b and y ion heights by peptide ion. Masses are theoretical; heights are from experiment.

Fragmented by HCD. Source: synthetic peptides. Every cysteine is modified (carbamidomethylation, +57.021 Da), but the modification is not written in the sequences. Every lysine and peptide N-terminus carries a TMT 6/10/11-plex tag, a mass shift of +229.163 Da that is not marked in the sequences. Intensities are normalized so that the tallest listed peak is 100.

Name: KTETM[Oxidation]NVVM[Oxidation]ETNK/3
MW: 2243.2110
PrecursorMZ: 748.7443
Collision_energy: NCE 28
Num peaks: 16
376.276 11 y1
409.263 11 b3++
434.226 6 y5++
483.760 6 y6++
490.319 17 y2
533.304 6 b5++
590.326 28 b6++
591.366 28 y3
639.860 100 b7++
689.394 83 b8++
720.409 28 y4
762.912 22 b9++
827.433 17 b10++
867.444 28 y5
877.957 6 b11++
966.513 17 y6

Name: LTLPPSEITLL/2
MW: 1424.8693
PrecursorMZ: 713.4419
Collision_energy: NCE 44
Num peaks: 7
245.186 4 y2
343.254 9 b1
444.302 36 b2
557.386 100 b3
654.439 4 b4
838.524 5 b6
967.566 13 b7

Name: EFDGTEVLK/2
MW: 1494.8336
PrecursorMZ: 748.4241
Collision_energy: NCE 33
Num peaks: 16
359.213 43 b1
376.276 54 y1
489.360 28 y2
506.281 16 b2
588.428 20 y3
621.308 100 b3
678.330 5 b4
717.471 11 y4
779.377 9 b5
818.518 4 y5
875.540 65 y6
908.420 23 b6
990.567 10 y7
1007.488 16 b7
1120.572 12 b8
1137.635 14 y8